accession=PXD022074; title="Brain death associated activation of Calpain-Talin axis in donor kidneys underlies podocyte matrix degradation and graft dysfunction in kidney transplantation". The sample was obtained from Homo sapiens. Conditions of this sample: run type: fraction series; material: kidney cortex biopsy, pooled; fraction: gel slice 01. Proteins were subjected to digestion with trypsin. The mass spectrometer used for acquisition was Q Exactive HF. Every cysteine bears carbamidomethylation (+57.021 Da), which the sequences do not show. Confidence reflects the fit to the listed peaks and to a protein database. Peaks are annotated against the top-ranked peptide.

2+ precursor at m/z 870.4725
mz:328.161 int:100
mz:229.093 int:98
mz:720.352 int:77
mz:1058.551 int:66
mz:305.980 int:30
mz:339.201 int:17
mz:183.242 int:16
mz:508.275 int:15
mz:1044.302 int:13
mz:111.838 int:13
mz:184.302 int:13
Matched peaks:
  328.161 b3
  229.093 b2
  720.352 y6
  1058.551 y9
  339.201 int(LQP)
  508.275 y4
Ranking:
* NNVILQPLQPDTPYK (confidence 90%)
Elemental formula: C79H126N20O24; Cleavages seen: 5 of 14; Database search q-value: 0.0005; Protein: Collagen alpha-1(XII) chain (COL12A1, Q99715); Location: 2078-2092; Taxon: Homo sapiens